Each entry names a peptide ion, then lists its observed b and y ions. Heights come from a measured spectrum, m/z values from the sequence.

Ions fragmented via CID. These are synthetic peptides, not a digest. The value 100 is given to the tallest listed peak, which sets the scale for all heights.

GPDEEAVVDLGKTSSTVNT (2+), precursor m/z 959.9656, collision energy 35
270.108 (int. 1) <b3>
333.177 (int. 2) <y3>
399.151 (int. 9) <b4>
434.225 (int. 3) <y4>
504.272 (int. 2) <y10^2+>
521.257 (int. 6) <y5>
528.194 (int. 14) <b5>
599.231 (int. 12) <b6>
608.289 (int. 5) <y6>
611.320 (int. 1) <y12^2+>
656.325 (int. 2) <b13^2+>
696.372 (int. 1) <y14^2+>
698.299 (int. 50) <b7>
699.841 (int. 4) <b14^2+>
709.336 (int. 16) <y7>
743.357 (int. 1) <b15^2+>
793.881 (int. 8) <b16^2+>
797.368 (int. 72) <b8>
825.415 (int. 59) <y16^2+>
837.431 (int. 32) <y8>
843.415 (int. 44) <b17^2+>
882.929 (int. 21) <y17^2+>
894.453 (int. 100) <y9>
900.437 (int. 81) <b18^2+>
912.395 (int. 40) <b9>
931.455 (int. 8) <y18^2+>
1007.537 (int. 56) <y10>
1025.479 (int. 56) <b10>
1082.500 (int. 22) <b11>
1122.564 (int. 96) <y11>
1210.595 (int. 32) <b12>
1221.632 (int. 83) <y12>
1311.643 (int. 23) <b13>
1320.701 (int. 22) <y13>
1391.738 (int. 18) <y14>
1398.675 (int. 32) <b14>
1485.707 (int. 19) <b15>
1520.780 (int. 3) <y15>
1586.754 (int. 21) <b16>
1649.823 (int. 1) <y16>
1685.823 (int. 37) <b17>
1764.850 (int. 1) <y17>
1799.866 (int. 1) <b18>

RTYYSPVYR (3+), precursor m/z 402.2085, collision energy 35
175.119 (int. 9) <y1>
211.113 (int. 1) <b3^2+>
219.129 (int. 1) <y3^2+>
258.156 (int. 1) <b2>
267.655 (int. 100) <y4^2+>
292.645 (int. 4) <b4^2+>
311.171 (int. 17) <y5^2+>
336.161 (int. 55) <b5^2+>
338.182 (int. 12) <y2>
392.703 (int. 5) <y6^2+>
421.219 (int. 10) <b3>
434.222 (int. 7) <b7^2+>
437.251 (int. 11) <y3>
474.235 (int. 1) <y7^2+>
515.753 (int. 1) <b8^2+>
534.303 (int. 73) <y4>
584.283 (int. 29) <b4>
621.336 (int. 6) <y5>
671.315 (int. 38) <b5>
768.367 (int. 1) <b6>
784.399 (int. 1) <y6>
867.436 (int. 1) <b7>

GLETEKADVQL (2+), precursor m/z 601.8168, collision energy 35
171.113 (int. 1) <b2>
260.160 (int. 12) <y2>
300.155 (int. 3) <b3>
329.674 (int. 1) <b6^2+>
359.229 (int. 6) <y3>
365.193 (int. 1) <b7^2+>
401.203 (int. 3) <b4>
422.706 (int. 1) <b8^2+>
452.243 (int. 1) <y8^2+>
472.240 (int. 16) <b9^2+>
474.256 (int. 2) <y4>
516.764 (int. 5) <y9^2+>
530.246 (int. 7) <b5>
536.269 (int. 100) <b10^2+>
545.293 (int. 4) <y5>
573.306 (int. 1) <y10^2+>
658.341 (int. 6) <b6>
673.388 (int. 6) <y6>
729.378 (int. 4) <b7>
802.430 (int. 4) <y7>
844.405 (int. 10) <b8>
903.478 (int. 9) <y8>
943.473 (int. 40) <b9>
1032.521 (int. 3) <y9>
1071.532 (int. 6) <b10>

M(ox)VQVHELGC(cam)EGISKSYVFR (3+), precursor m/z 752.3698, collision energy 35
247.111 (int. 4) <b2>
306.152 (int. 1) <b5^2+>
322.187 (int. 5) <y2>
336.179 (int. 1) <y5^2+>
375.170 (int. 36) <b3>
400.227 (int. 7) <y6^2+>
421.256 (int. 9) <y3>
427.215 (int. 2) <b7^2+>
443.743 (int. 20) <y7^2+>
455.726 (int. 4) <b8^2+>
474.238 (int. 11) <b4>
500.285 (int. 8) <y8^2+>
528.795 (int. 27) <y9^2+>
535.742 (int. 6) <b9^2+>
584.319 (int. 22) <y4>
593.317 (int. 6) <y10^2+>
600.263 (int. 5) <b10^2+>
611.297 (int. 16) <b5>
628.774 (int. 30) <b11^2+>
671.351 (int. 100) <y5>
673.332 (int. 28) <y11^2+>
685.316 (int. 5) <b12^2+>
701.843 (int. 27) <y12^2+>
728.832 (int. 13) <b13^2+>
740.340 (int. 20) <b6>
799.446 (int. 26) <y6>
822.906 (int. 57) <y14^2+>
836.395 (int. 9) <b15^2+>
853.424 (int. 24) <b7>
886.478 (int. 71) <y7>
910.445 (int. 11) <b8>
967.461 (int. 6) <b17^2+>
999.562 (int. 7) <y8>
1040.995 (int. 2) <b18^2+>
1054.533 (int. 8) <y18^2+>
1056.584 (int. 26) <y9>
1070.476 (int. 5) <b9>
1185.626 (int. 5) <y10>
1199.518 (int. 17) <b10>
1256.540 (int. 9) <b11>
1345.657 (int. 1) <y11>
1369.624 (int. 10) <b12>
1402.678 (int. 3) <y12>
1456.656 (int. 3) <b13>
1515.762 (int. 2) <y13>
1644.805 (int. 1) <y14>
1880.932 (int. 1) <y16>
1933.915 (int. 1) <b17>

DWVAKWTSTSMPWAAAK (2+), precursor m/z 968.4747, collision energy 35
289.187 (int. 2) <y3>
302.114 (int. 12) <b2>
360.224 (int. 3) <y4>
401.182 (int. 15) <b3>
431.218 (int. 1) <y8^2+>
472.219 (int. 14) <b4>
525.258 (int. 1) <y10^2+>
538.264 (int. 1) <b9^2+>
546.303 (int. 2) <y5>
600.314 (int. 5) <b5>
643.356 (int. 42) <y6>
647.300 (int. 1) <b11^2+>
668.821 (int. 2) <y12^2+>
732.869 (int. 18) <y13^2+>
768.387 (int. 25) <y14^2+>
774.397 (int. 16) <y7>
786.393 (int. 31) <b6>
788.866 (int. 2) <b13^2+>
817.922 (int. 13) <y15^2+>
824.385 (int. 4) <b14^2+>
859.903 (int. 5) <b15^2+>
861.429 (int. 22) <y8>
887.441 (int. 17) <b7>
895.422 (int. 5) <b16^2+>
910.961 (int. 38) <y16^2+>
962.476 (int. 1) <y9>
974.473 (int. 2) <b8>
1049.508 (int. 41) <y10>
1075.521 (int. 5) <b9>
1150.556 (int. 78) <y11>
1162.553 (int. 6) <b10>
1293.593 (int. 15) <b11>
1336.635 (int. 100) <y12>
1390.646 (int. 1) <b12>
1464.730 (int. 13) <y13>
1535.767 (int. 10) <y14>
1576.725 (int. 2) <b13>
1634.836 (int. 1) <y15>
1647.762 (int. 4) <b14>
1718.800 (int. 5) <b15>
1789.837 (int. 3) <b16>
1820.915 (int. 1) <y16>

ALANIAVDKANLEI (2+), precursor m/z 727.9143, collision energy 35
256.166 (int. 2) <b3>
261.145 (int. 7) <y2>
370.208 (int. 7) <b4>
374.229 (int. 6) <y3>
451.253 (int. 1) <y8^2+>
483.293 (int. 31) <b5>
484.282 (int. 9) <b10^2+>
488.271 (int. 3) <y4>
541.304 (int. 19) <b11^2+>
543.314 (int. 3) <y10^2+>
554.330 (int. 15) <b6>
559.309 (int. 2) <y5>
597.846 (int. 44) <b12^2+>
600.335 (int. 2) <y11^2+>
653.398 (int. 73) <b7>
662.367 (int. 100) <b13^2+>
687.404 (int. 10) <y6>
692.396 (int. 2) <y13^2+>
768.425 (int. 9) <b8>
802.430 (int. 30) <y7>
896.520 (int. 9) <b9>
901.499 (int. 30) <y8>
967.557 (int. 16) <b10>
972.536 (int. 67) <y9>
1081.600 (int. 26) <b11>
1085.620 (int. 5) <y10>
1194.684 (int. 59) <b12>
1199.663 (int. 4) <y11>
1270.700 (int. 1) <y12>
1323.727 (int. 2) <b13>

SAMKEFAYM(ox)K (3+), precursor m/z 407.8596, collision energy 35
147.113 (int. 1) <y1>
159.076 (int. 7) <b2>
209.610 (int. 1) <b4^2+>
229.109 (int. 1) <y3^2+>
264.628 (int. 2) <y4^2+>
274.131 (int. 1) <b5^2+>
290.117 (int. 1) <b3>
294.148 (int. 1) <y2>
338.162 (int. 2) <y5^2+>
347.665 (int. 2) <b6^2+>
383.184 (int. 4) <b7^2+>
402.683 (int. 1) <y6^2+>
418.212 (int. 1) <b4>
457.212 (int. 10) <y3>
464.715 (int. 1) <b8^2+>
466.731 (int. 4) <y7^2+>
528.249 (int. 4) <y4>
532.251 (int. 100) <y8^2+>
538.233 (int. 1) <b9^2+>
547.254 (int. 2) <b5>
567.770 (int. 5) <y9^2+>
675.317 (int. 1) <y5>
694.323 (int. 2) <b6>
765.360 (int. 1) <b7>
804.360 (int. 1) <y6>
928.423 (int. 1) <b8>
932.455 (int. 1) <y7>

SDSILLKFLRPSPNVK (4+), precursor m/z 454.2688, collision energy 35
147.113 (int. 1) <y1>
203.066 (int. 4) <b2>
229.142 (int. 1) <y4^2+>
246.181 (int. 1) <y2>
266.492 (int. 1) <y7^3+>
290.098 (int. 1) <b3>
304.187 (int. 1) <y8^3+>
321.184 (int. 1) <y6^2+>
353.210 (int. 1) <y9^3+>
360.224 (int. 1) <y3>
379.226 (int. 1) <b7^2+>
391.905 (int. 1) <b10^3+>
395.908 (int. 2) <y10^3+>
399.235 (int. 1) <y7^2+>
403.182 (int. 1) <b4>
424.255 (int. 1) <b11^3+>
433.603 (int. 3) <y11^3+>
453.266 (int. 1) <b12^3+>
455.777 (int. 1) <y8^2+>
457.277 (int. 1) <y4>
471.298 (int. 6) <y12^3+>
485.617 (int. 1) <b13^3+>
508.992 (int. 4) <y13^3+>
509.303 (int. 4) <b9^2+>
516.266 (int. 1) <b5>
529.311 (int. 6) <y9^2+>
538.003 (int. 100) <y14^3+>
544.309 (int. 1) <y5>
556.654 (int. 1) <b15^3+>
576.345 (int. 26) <y15^3+>
587.353 (int. 1) <b10^2+>
593.359 (int. 2) <y10^2+>
629.350 (int. 1) <b6>
635.880 (int. 1) <b11^2+>
641.362 (int. 1) <y6>
649.901 (int. 2) <y11^2+>
679.396 (int. 1) <b12^2+>
706.443 (int. 3) <y12^2+>
757.445 (int. 1) <b7>
762.985 (int. 1) <y13^2+>
784.943 (int. 1) <b14^2+>
797.463 (int. 1) <y7>
806.501 (int. 1) <y14^2+>
834.478 (int. 1) <b15^2+>
904.514 (int. 1) <b8>
910.547 (int. 1) <y8>
1057.615 (int. 1) <y9>